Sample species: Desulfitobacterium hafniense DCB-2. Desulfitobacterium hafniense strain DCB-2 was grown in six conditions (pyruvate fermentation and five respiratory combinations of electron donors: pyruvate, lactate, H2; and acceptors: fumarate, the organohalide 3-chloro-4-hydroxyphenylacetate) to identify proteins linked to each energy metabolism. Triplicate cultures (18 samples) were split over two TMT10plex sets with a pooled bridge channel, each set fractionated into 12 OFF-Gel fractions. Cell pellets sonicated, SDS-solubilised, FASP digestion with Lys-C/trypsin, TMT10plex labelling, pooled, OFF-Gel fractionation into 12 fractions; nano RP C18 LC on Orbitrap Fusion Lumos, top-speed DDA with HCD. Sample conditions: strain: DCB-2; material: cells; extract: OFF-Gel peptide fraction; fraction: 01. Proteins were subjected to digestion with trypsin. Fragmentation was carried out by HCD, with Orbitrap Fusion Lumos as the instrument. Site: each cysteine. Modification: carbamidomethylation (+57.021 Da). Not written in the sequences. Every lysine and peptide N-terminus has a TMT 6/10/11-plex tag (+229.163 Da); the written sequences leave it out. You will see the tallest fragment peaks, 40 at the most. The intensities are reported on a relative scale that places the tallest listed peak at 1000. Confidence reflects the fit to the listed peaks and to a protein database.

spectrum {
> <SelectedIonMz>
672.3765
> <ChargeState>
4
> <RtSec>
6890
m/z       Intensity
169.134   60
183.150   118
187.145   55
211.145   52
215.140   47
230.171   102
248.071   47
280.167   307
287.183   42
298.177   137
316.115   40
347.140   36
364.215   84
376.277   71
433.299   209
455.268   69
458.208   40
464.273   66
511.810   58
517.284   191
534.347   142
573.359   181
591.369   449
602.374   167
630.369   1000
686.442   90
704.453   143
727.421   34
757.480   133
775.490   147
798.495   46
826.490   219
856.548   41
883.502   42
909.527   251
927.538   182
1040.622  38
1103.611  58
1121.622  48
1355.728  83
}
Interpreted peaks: 183.150 = int. LP-CO, 187.145 = int. TL-CO, 211.145 = int. LP, 215.140 = int. TL, 230.171 = intact tag, 248.071 = int. SC, 280.167 = int. PVT-H2O, 287.183 = y4-H2O++, 298.177 = int. PVT, 316.115 = int. AED, 347.140 = int. SCV, 376.277 = y1+, 433.299 = y2+, 458.208 = int. PISC, 517.284 = b3+, 534.347 = y3+, 573.359 = y4-H2O+, 591.369 = y4+, 602.374 = a4+, 630.369 = b4+, 686.442 = y5-H2O+, 704.453 = y5+, 727.421 = b5+, 757.480 = y6-H2O+, 775.490 = y6+, 798.495 = a6+, 826.490 = b6+, 856.548 = y7-H2O+, 909.527 = b7-H2O+, 927.538 = b7+, 1040.622 = b8+, 1103.611 = y9-H2O+, 1121.622 = y9+, 1355.728 = b11+
Sequence: ETGLPVTLAEDPISCVALGTGK (99%)
Modifications: only the fixed ones
Precursor error: +3.9 ppm
Intensity explained: 93%
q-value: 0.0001
Protein: Cell shape-determining protein MreB (mreB, B8FZ06)
Taxon: Desulfitobacterium hafniense
Precursor neutral mass: 2685.477 Da